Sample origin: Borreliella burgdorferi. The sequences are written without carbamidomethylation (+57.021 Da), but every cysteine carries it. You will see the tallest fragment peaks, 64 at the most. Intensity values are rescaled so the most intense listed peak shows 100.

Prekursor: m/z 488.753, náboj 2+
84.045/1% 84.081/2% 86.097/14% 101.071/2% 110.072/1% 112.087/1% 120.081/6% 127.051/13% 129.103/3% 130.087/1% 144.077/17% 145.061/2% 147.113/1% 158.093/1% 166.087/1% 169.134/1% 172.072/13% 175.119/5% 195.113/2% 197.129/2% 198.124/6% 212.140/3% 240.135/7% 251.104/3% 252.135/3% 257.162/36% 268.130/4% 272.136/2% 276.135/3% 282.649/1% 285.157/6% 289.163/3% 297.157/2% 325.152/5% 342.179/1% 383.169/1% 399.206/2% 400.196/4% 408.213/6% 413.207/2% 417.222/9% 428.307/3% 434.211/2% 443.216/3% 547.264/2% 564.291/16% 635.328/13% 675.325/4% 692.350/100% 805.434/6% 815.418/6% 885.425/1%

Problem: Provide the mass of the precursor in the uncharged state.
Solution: Subtract 1.00728 from the m/z and multiply the result by 2: 975.491 Da.

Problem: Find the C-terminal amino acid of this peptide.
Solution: K = lysine.

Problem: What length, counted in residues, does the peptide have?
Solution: It has 7 residues.

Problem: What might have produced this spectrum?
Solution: (+42.01)-ELS(+79.97)HIKK
Estimated probability: 90%

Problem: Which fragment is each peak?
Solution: 84.045 is Imm-E-H2O, 84.081 is Imm-K-NH3, 86.097 is Imm-L/I, 110.072 is Imm-H, 129.103 is y1-H2O+, 130.087 is y1-NH3+, 147.113 is y1+, 675.325 is y5-NH3+, 692.350 is y5+, 805.434 is y6+

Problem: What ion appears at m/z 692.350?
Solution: m/z 692.350 is due to y5+, that is, the last 5 residues (SHIKK), charge 1+.

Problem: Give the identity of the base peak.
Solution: That's y5+ at m/z 692.350, in other words the last 5 residues (SHIKK), charge 1+.